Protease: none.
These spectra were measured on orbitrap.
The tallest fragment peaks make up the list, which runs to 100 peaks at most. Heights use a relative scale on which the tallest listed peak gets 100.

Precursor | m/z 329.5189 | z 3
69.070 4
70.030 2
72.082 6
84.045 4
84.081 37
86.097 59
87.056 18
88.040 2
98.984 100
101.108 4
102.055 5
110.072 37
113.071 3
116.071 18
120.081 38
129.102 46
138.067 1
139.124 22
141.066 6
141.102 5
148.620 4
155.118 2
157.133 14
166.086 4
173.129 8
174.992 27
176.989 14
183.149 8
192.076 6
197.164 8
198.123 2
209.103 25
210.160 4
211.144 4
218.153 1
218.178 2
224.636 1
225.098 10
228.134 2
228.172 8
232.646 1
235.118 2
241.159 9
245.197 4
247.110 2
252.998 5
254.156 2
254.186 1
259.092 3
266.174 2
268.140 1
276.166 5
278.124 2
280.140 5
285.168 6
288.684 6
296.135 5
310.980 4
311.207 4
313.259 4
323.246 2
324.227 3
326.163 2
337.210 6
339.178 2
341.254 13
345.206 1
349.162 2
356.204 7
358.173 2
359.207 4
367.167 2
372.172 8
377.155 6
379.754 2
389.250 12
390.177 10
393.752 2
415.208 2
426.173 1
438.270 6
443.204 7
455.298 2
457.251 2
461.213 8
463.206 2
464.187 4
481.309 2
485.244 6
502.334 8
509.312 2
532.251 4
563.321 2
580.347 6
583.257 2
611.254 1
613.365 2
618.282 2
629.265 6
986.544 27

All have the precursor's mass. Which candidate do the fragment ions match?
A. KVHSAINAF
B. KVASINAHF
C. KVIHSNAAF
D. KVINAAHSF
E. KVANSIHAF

(D)

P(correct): 0.99
Identified fragments: 86.10 = immonium L/I, 120.08 = immonium F, 110.07 = immonium H, 84.08 = immonium K-17, 986.54 = p, 87.06 = immonium N, 341.25 = b3, 390.18 = y3, 228.17 = b2, 461.21 = y4, 443.20 = y4-18, 629.27 = y6-17, 580.35 = b6-17, 438.27 = b4-17, 72.08 = immonium V, 296.14 = int. AHS, 280.14 = int. AAH, 211.14 = b2-17, 166.09 = y1, 532.25 = y5, 101.11 = a1, 210.16 = b2-18, 313.26 = a3, 359.21 = b7-17^2, 324.23 = b3-17, 323.25 = b3-18, 509.31 = b5-17, 455.30 = b4, 278.12 = int. AHS-18